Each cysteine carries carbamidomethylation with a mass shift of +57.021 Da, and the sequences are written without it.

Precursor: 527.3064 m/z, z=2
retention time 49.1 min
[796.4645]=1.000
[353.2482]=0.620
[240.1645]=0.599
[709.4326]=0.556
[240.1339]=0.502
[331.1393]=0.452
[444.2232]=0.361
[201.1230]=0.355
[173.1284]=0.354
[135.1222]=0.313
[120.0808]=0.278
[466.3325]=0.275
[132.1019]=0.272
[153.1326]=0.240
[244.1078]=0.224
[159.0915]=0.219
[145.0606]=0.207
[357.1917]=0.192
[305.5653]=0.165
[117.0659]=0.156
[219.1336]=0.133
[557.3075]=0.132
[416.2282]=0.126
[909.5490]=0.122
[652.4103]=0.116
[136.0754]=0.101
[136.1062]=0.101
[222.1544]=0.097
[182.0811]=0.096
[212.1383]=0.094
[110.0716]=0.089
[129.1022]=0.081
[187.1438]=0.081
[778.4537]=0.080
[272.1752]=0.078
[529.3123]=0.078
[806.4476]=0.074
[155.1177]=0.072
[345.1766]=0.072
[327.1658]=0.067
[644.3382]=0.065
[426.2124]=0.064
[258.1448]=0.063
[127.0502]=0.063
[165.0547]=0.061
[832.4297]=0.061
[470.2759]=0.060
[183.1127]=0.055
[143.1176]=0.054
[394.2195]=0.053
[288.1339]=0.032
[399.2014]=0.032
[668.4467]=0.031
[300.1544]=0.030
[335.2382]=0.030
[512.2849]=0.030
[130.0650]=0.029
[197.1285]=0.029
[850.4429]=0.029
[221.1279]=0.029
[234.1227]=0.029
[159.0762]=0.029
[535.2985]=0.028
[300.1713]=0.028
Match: GSLSGWILSK(+6.02)
Estimated confidence: 99%
Next best: none close
Mods: a heavy SILAC label on K10; Formula: C42[13C]6H78N12O14; Monoisotopic mass: 1052.5962 Da; Mass error: +2.0 ppm; Explained intensity: 75%; Bonds covered: 8 of 9; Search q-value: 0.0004; Protein match: Calnexin (Canx, P35564); Protein positions: 79-88; Residues the ladder does not order: G1-S2
Ion assignments: 153.1326 y1, 240.1645 y2, 353.2482 y3, 466.3325 y4, 652.4103 y5, 709.4326 y6, 796.4645 y7, 909.5490 y8, 145.0606 b2, 258.1448 b3, 345.1766 b4, 135.1222 y1-H2O, 136.1062 y1-NH3, 222.1544 y2-H2O, 335.2382 y3-H2O, 778.4537 y7-H2O, 127.0502 b2-H2O, 240.1339 b3-H2O, 327.1658 b4-H2O, 117.0659 a2, 173.1284 internal-SL-CO, 183.1127 internal-SL-H2O, 201.1230 internal-SL, 244.1078 internal-GW, 272.1752 internal-WI-CO, 300.1713 internal-WI, 331.1393 internal-SGW, 357.1917 internal-GWI, 444.2232 internal-LSGW, 470.2759 internal-GWIL, 159.0915 imm. W

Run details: Sample origin: Mus musculus. Sample conditions: treatment: pulsed SILAC heavy lysine diet. The protease here was trypsin. Fragmented using HCD.